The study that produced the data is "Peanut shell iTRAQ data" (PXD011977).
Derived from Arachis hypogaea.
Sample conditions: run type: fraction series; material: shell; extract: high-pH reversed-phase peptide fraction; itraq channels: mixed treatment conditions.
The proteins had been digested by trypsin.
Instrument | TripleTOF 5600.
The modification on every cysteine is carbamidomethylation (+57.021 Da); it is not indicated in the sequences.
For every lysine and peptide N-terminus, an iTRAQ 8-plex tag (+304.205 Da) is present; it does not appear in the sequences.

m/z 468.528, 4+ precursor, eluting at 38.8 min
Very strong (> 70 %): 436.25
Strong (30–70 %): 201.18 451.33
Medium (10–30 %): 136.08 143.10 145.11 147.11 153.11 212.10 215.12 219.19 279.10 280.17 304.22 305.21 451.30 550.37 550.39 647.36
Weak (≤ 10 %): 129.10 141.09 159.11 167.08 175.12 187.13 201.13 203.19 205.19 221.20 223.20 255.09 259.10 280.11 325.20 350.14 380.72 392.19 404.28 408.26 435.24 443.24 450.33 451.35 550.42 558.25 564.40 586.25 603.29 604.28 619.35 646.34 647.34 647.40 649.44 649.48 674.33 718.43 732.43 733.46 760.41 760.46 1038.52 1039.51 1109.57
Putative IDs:
- MPNIYN[Deamidated]ALVVK (0.95)
Modifications: deamidation on N6; Chemical formula: C72[13C]14H143N19[15N]2O22S; Theoretical neutral mass: 1870.0848 Da; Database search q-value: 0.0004; Neutral mass: 1870.083 Da
Assigned peaks:
* 451.33 = y1 +K
* 550.39 = y2 +V
* 718.43 = y10++
* 436.25 = b1 +M
* 647.36 = b3 +PN
* 1038.52 = b6 +IYN[Deamidated]
* 1109.57 = b7 +A
* 408.26 = a1
* 619.35 = a3
* 350.14 = int YN[Deamidated]A
* 392.19 = int IYN[Deamidated]
* 136.08 = Imm-Y